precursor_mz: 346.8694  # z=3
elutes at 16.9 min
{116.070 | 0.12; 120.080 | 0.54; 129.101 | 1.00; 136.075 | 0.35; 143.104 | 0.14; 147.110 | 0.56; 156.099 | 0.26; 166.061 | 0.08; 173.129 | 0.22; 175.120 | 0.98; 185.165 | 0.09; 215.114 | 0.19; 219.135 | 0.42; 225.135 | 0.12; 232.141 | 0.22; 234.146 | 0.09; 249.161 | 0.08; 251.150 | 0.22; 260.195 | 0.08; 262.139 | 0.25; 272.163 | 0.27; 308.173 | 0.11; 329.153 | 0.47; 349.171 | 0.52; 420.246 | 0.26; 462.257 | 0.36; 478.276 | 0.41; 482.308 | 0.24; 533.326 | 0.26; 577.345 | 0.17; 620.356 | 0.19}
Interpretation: IHGLGVLSDK [confident]
PTMs: none | Elemental formula: C46H79N13O14 | Calculated monoisotopic mass: 1037.5869 Da | Precursor mass error: -0.6 ppm | Share of listed intensity explained: 42% | Order not shown by the fragments: I1-H2, L4-G5
Interpreted peaks:
* 147.110 = y1
* 262.139 = y2
* 349.171 = y3
* 462.257 = y4
* 251.150 = b2
* 308.173 = b3
* 478.276 = b5
* 577.345 = b6
* 129.101 = y1-H2O
* 272.163 = y5-H2O++

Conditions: Protease used: trypsin.